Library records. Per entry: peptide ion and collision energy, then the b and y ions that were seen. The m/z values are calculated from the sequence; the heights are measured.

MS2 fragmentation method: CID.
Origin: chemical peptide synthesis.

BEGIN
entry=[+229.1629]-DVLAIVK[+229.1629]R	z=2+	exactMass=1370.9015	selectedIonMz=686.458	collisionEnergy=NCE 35
345.197 (27) [b1]
408.287 (1) [y5^2]
444.266 (18) [b2]
464.829 (3) [y6^2]
514.363 (100) [y7^2]
532.377 (4) [y2]
557.350 (18) [b3]
599.402 (20) [b7^2]
628.387 (20) [b4]
631.445 (9) [y3]
741.471 (12) [b5]
744.529 (10) [y4]
815.566 (19) [y5]
840.539 (8) [b6]
928.651 (19) [y6]
1027.719 (16) [y7]
1197.797 (12) [b7]
END

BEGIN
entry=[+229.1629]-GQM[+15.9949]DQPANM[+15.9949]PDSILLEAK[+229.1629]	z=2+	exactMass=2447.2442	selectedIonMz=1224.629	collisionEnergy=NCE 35
376.276 (21) [y1]
415.250 (8) [b2]
447.313 (31) [y2]
562.286 (12) [b3]
576.355 (22) [y3]
677.313 (100) [b4]
681.381 (3) [y10^2]
689.440 (15) [y4]
773.921 (2) [y12^2]
802.524 (27) [y5]
805.371 (39) [b5]
886.477 (4) [y14^2]
902.424 (5) [b6]
915.608 (8) [y6]
973.461 (21) [b7]
1002.640 (87) [y7]
1017.508 (5) [y16^2]
1081.537 (10) [y17^2]
1087.504 (36) [b8]
1117.667 (45) [y8]
1214.719 (39) [y9]
1234.539 (11) [b9]
1331.592 (1) [b10]
1361.755 (8) [y10]
1446.619 (33) [b11]
1475.798 (10) [y11]
1533.651 (1) [b12]
1546.835 (3) [y12]
1643.888 (42) [y13]
1646.735 (12) [b13]
1759.819 (5) [b14]
1771.946 (49) [y14]
1872.903 (12) [b15]
1886.973 (7) [y15]
END

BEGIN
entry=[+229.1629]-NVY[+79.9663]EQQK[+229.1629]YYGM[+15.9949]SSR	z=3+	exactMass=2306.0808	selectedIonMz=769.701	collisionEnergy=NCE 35
262.151 (1) [y2]
344.213 (6) [b1]
349.183 (2) [y3]
443.282 (4) [b2]
553.240 (5) [y5]
618.816 (5) [y8^2]
682.845 (8) [y9^2]
686.311 (1) [b3]
714.868 (26) [b7^2]
716.303 (100) [y6]
746.874 (12) [y10^2]
796.400 (17) [b8^2]
811.396 (2) [y11^2]
815.354 (16) [b4]
877.931 (17) [b9^2]
879.367 (7) [y7]
906.442 (4) [b10^2]
932.911 (4) [y12^2]
943.412 (6) [b5]
979.960 (6) [b11^2]
982.445 (6) [y13^2]
1023.476 (1) [b12^2]
1066.992 (8) [b13^2]
1071.471 (4) [b6]
END

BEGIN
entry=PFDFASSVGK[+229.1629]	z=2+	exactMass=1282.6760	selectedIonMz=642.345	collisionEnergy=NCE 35
245.128 (4) [b2]
360.155 (22) [b3]
376.276 (15) [y1]
433.297 (100) [y2]
507.224 (9) [b4]
520.285 (1) [y8^2]
532.366 (30) [y3]
578.261 (27) [b5]
593.819 (2) [y9^2]
619.398 (35) [y4]
665.293 (11) [b6]
706.430 (51) [y5]
752.325 (8) [b7]
777.467 (19) [y6]
851.393 (11) [b8]
908.415 (3) [b9]
924.535 (8) [y7]
1039.562 (11) [y8]
END

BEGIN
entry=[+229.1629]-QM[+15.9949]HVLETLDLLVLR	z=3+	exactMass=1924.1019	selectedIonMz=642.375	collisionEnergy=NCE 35
288.203 (7) [y2]
307.223 (1) [y5^2]
321.665 (57) [b3^2]
358.229 (11) [b1]
371.199 (100) [b4^2]
387.271 (20) [y3]
427.741 (49) [b5^2]
471.803 (1) [y8^2]
492.263 (69) [b6^2]
500.355 (27) [y4]
505.264 (16) [b2]
536.324 (2) [y9^2]
542.787 (47) [b7^2]
592.866 (3) [y10^2]
599.329 (16) [b8^2]
613.440 (40) [y5]
656.842 (76) [b9^2]
710.930 (3) [y12^2]
713.384 (39) [b10^2]
728.466 (86) [y6]
741.392 (20) [b4]
769.926 (29) [b11^2]
784.447 (2) [y13^2]
819.460 (11) [b12^2]
841.551 (35) [y7]
854.476 (7) [b5]
876.002 (7) [b13^2]
942.598 (49) [y8]
983.518 (4) [b6]
1071.641 (42) [y9]
1184.725 (52) [y10]
1283.793 (3) [y11]
END

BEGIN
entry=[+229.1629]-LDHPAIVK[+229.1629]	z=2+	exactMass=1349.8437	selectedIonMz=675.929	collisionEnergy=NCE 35
330.236 (2) [y4^2]
343.254 (11) [b1]
376.276 (31) [y1]
378.763 (4) [y5^2]
382.219 (2) [b5^2]
438.761 (3) [b6^2]
447.292 (4) [y6^2]
458.281 (100) [b2]
475.344 (15) [y2]
488.295 (1) [b7^2]
504.806 (3) [y7^2]
588.428 (12) [y3]
595.340 (39) [b3]
659.465 (31) [y4]
692.393 (2) [b4]
756.518 (71) [y5]
763.430 (4) [b5]
876.514 (17) [b6]
893.577 (63) [y6]
975.582 (11) [b7]
1008.604 (8) [y7]
END

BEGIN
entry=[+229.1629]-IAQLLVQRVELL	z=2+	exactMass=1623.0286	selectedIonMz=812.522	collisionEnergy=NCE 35
343.254 (21) [b1]
414.291 (10) [b2]
428.766 (2) [y7^2]
542.350 (18) [b3]
576.377 (23) [b8^2]
625.911 (16) [b9^2]
629.398 (13) [y5]
641.398 (1) [y11^2]
655.434 (23) [b4]
690.432 (100) [b10^2]
746.974 (56) [b11^2]
757.457 (19) [y6]
768.518 (29) [b5]
856.525 (12) [y7]
867.586 (20) [b6]
969.609 (17) [y8]
995.645 (8) [b7]
1082.693 (12) [y9]
1151.746 (2) [b8]
1210.752 (10) [y10]
1250.815 (2) [b9]
1281.789 (26) [y11]
END

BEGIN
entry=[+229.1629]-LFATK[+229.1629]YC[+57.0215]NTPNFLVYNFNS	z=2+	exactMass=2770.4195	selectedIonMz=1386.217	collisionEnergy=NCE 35
490.323 (4) [b2]
561.360 (3) [b3]
644.267 (2) [y5]
662.407 (2) [b4]
779.429 (15) [b9^2]
884.976 (17) [b11^2]
958.511 (54) [b12^2]
1015.053 (85) [b13^2]
1019.665 (11) [b5]
1055.517 (11) [y15^2]
1064.587 (100) [b14^2]
1146.119 (20) [b15^2]
1182.729 (14) [b6]
1203.140 (58) [b16^2]
1214.584 (11) [y10]
1276.674 (38) [b17^2]
1315.632 (3) [y11]
1333.696 (35) [b18^2]
1342.759 (10) [b7]
1429.675 (1) [y12]
1456.802 (14) [b8]
1557.850 (42) [b9]
1752.769 (1) [y14]
1768.946 (6) [b11]
1916.014 (7) [b12]
END

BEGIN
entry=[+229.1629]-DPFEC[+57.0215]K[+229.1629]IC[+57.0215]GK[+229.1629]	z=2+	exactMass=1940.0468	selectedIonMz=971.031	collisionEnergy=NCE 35
345.197 (3) [b1]
376.276 (1) [y1]
433.297 (1) [y2]
593.328 (3) [y3]
612.354 (3) [y6^2]
676.875 (1) [y7^2]
706.412 (2) [y4]
718.361 (2) [b4]
798.936 (100) [y9^2]
1063.670 (1) [y5]
1223.700 (3) [y6]
1235.649 (1) [b6]
1348.734 (1) [b7]
1352.743 (1) [y7]
1596.864 (8) [y9]
END

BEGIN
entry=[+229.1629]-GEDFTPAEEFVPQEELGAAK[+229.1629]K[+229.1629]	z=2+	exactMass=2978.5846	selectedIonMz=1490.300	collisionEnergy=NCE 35
531.261 (11) [b3]
678.330 (3) [b4]
733.534 (4) [y2]
764.959 (2) [y10^2]
779.377 (12) [b5]
804.571 (5) [y3]
875.608 (2) [y4]
932.629 (7) [y5]
947.467 (2) [b7]
1045.713 (7) [y6]
1076.510 (9) [b8]
1101.115 (7) [y16^2]
1151.638 (2) [y17^2]
1174.756 (6) [y7]
1205.552 (9) [b9]
1225.173 (9) [y18^2]
1282.686 (3) [y19^2]
1302.665 (7) [b20^2]
1303.799 (5) [y8]
1347.207 (2) [y20^2]
1352.621 (23) [b10]
1431.857 (1) [y9]
1451.689 (64) [b11]
1528.910 (100) [y10]
1627.978 (11) [y11]
1676.801 (2) [b13]
1775.047 (9) [y12]
1805.843 (5) [b14]
1904.089 (8) [y13]
1934.886 (5) [b15]
END

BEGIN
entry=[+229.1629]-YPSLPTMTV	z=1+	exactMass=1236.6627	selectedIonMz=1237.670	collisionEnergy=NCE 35
393.234 (23) [b1]
490.286 (3) [b2]
548.275 (25) [y5]
577.318 (33) [b3]
661.359 (7) [y6]
690.402 (100) [b4]
787.455 (2) [b5]
845.444 (58) [y8]
888.503 (19) [b6]
1019.543 (43) [b7]
1120.591 (38) [b8]
END

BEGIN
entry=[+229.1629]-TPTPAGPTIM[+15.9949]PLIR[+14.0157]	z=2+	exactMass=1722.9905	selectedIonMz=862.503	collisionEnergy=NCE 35
302.219 (1) [y2]
331.218 (78) [b1]
415.303 (1) [y3]
485.791 (7) [y8^2]
512.355 (15) [y4]
514.302 (3) [y9^2]
529.318 (47) [b3]
598.347 (35) [y11^2]
648.871 (4) [y12^2]
659.391 (7) [y5]
697.408 (55) [b5]
754.430 (16) [b6]
772.475 (4) [y6]
952.530 (5) [b8]
970.575 (15) [y8]
1027.597 (22) [y9]
1065.614 (24) [b9]
1098.634 (6) [y10]
1195.687 (48) [y11]
1212.650 (28) [b10]
1296.734 (4) [y12]
1393.787 (100) [y13]
1422.786 (4) [b12]
1535.870 (14) [b13]
END

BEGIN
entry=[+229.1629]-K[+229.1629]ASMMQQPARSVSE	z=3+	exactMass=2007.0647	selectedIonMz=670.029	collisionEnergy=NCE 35
235.092 (5) [y2]
294.218 (3) [b1^2]
324.669 (1) [y6^2]
329.736 (8) [b2^2]
334.161 (1) [y3]
373.196 (22) [y7^2]
437.225 (1) [y8^2]
438.772 (26) [b4^2]
504.293 (27) [b5^2]
566.774 (5) [y10^2]
568.322 (54) [b6^2]
577.294 (33) [y5]
587.428 (11) [b1]
632.295 (100) [y11^2]
648.331 (74) [y6]
658.465 (15) [b2]
675.811 (1) [y12^2]
711.329 (1) [y13^2]
716.396 (12) [b9^2]
745.497 (74) [b3]
794.447 (8) [b10^2]
837.963 (11) [b11^2]
873.442 (21) [y8]
876.538 (6) [b4]
887.497 (19) [b12^2]
931.013 (12) [b13^2]
1001.501 (10) [y9]
1007.578 (6) [b5]
1132.542 (6) [y10]
1135.637 (5) [b6]
1263.582 (5) [y11]
1350.614 (1) [y12]
1421.651 (1) [y13]
END

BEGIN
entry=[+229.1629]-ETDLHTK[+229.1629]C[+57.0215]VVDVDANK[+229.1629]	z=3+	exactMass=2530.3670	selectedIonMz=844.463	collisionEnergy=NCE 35
359.213 (6) [b1]
376.276 (20) [y1]
460.260 (4) [b2]
490.319 (8) [y2]
544.811 (4) [y8^2]
561.356 (55) [y3]
575.287 (55) [b3]
642.372 (12) [b7^2]
676.383 (24) [y4]
688.371 (12) [b4]
722.387 (20) [b8^2]
771.921 (22) [b9^2]
775.451 (51) [y5]
803.455 (18) [y10^2]
821.455 (39) [b10^2]
825.430 (37) [b5]
853.979 (6) [y11^2]
878.969 (100) [b11^2]
890.478 (22) [y6]
922.509 (14) [y12^2]
926.478 (2) [b6]
928.503 (16) [b12^2]
979.051 (43) [y13^2]
986.017 (71) [b13^2]
989.547 (16) [y7]
1021.535 (8) [b14^2]
1036.564 (4) [y14^2]
1078.557 (16) [b15^2]
1087.088 (22) [y15^2]
1088.615 (10) [y8]
1248.646 (8) [y9]
1283.736 (2) [b7]
END